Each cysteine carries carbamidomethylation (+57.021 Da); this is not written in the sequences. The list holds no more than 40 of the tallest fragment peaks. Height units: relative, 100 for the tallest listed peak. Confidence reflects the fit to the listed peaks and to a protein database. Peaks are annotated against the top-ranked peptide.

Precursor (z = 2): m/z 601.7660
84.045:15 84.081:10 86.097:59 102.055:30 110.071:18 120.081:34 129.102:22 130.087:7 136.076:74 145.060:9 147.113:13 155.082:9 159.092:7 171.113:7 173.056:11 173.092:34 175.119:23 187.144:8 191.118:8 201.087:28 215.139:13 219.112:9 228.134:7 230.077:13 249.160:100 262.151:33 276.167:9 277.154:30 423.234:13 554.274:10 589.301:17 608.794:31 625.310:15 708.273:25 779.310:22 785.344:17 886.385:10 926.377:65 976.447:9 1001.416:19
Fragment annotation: [(175.119, "y1"), (262.151, "y2"), (708.273, "y6"), (779.310, "y7"), (926.377, "y8"), (277.154, "b2"), (249.160, "a2"), (145.060, "internal-GD-CO"), (173.056, "internal-GD"), (191.118, "internal-FA-CO"), (219.112, "internal-FA"), (86.097, "imm L/I"), (120.081, "imm F"), (136.076, "imm Y")]
Leading candidate: YIFANCGDSR
Estimated probability: 99%
Formula: C51H75N15O17S; Calculated mass: 1201.5186 Da; Precursor error: -1.0 ppm; Backbone bonds with an ion: 5 of 9; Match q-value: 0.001; Taxon: Nematostella vectensis; Cleavage: one end was not made by the enzyme

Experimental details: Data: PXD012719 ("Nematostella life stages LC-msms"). Taxon: Nematostella vectensis. Protease for the digest: trypsin. For these measurements the instrument was Q Exactive and fragmentation was done by HCD.